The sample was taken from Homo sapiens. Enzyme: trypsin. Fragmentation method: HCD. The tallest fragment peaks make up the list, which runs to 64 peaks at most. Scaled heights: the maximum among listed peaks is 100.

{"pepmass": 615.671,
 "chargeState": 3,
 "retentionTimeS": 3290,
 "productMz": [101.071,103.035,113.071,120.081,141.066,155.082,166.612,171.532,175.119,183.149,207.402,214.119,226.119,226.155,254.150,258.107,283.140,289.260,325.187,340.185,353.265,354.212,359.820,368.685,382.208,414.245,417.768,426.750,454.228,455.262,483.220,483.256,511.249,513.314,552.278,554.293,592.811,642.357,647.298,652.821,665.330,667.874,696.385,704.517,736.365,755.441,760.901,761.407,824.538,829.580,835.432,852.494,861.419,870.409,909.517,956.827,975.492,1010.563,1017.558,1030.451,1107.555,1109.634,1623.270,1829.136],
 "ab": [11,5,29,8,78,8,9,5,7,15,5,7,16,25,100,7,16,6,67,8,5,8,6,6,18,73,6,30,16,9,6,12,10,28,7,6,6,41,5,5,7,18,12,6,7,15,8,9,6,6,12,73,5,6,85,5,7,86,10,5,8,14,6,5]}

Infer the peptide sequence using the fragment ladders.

Given a precursor m/z of 615.671 and a charge of 3+, the neutral mass equals 1843.991 Da.

The y ions, taken from the C-terminus, build up from water plus a proton (19.018):
y1 175.119: +156.101 = R
y ion 414.245: +239.126 = an unresolved gap
y ion 513.314: +99.069 = V
y ion 642.357: +129.043 = E
y ion 755.441: +113.084 = L/I
y ion 852.494: +97.053 = P
y ion 909.517: +57.023 = G
y ion 1010.563: +101.046 = T
y ion 1109.634: +99.071 = V
Beyond the last y ion, up to the whole peptide (MH+): 735.36 = an unresolved gap

From the N-terminus, the b series, with one proton (1.007) as its origin:
b1 141.066: +140.059 = P with the terminal +43.01
b2 254.150: +113.084 = L/I
b3 325.187: +71.037 = A
b4 454.228: +129.041 = E
b5 511.249: +57.021 = G
b7 736.365: +225.116 = a gap consistent with P + Q
b8 835.432: +99.067 = V

Together the steps give [Carbamyl]-PLAEG[gap 225.116]VTGPLEV[gap 239.126]R, with each open stretch written as its mass. I and L are not distinguished.

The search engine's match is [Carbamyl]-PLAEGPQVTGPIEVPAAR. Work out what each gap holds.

225.116 Da is PQ, whose residues add up to 225.111.
239.126 Da is PAA, whose residues add up to 239.127.
Total: 1843.979 Da calculated, 1843.991 Da from the precursor.

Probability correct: 99%
Peak identities:
* 175.12 = y1 +R
* 414.25 = y4 +PAA
* 513.31 = y5 +V
* 642.36 = y6 +E
* 755.44 = y7 +I
* 852.49 = y8 +P
* 426.75 = y8++
* 909.52 = y9 +G
* 455.26 = y9++
* 1010.56 = y10 +T
* 1109.63 = y11 +V
* 667.87 = y13++ +PQ
* 696.39 = y14++ +G
* 760.90 = y15++ +E
* 141.07 = b1 +[Carbamyl]-P
* 254.15 = b2 +L
* 325.19 = b3 +A
* 454.23 = b4 +E
* 511.25 = b5 +G
* 736.37 = b7 +PQ
* 835.43 = b8 +V
* 975.49 = b10-H2O
* 113.07 = a1
* 226.16 = a2
* 483.26 = a5
* 155.08 = int GP
* 226.12 = int PQ
* 258.11 = int AEG
* 283.14 = int GPQ
* 340.19 = int PIE
* 382.21 = int GPQV
* 101.07 = immonium Q
* 761.41 = y15++ M+1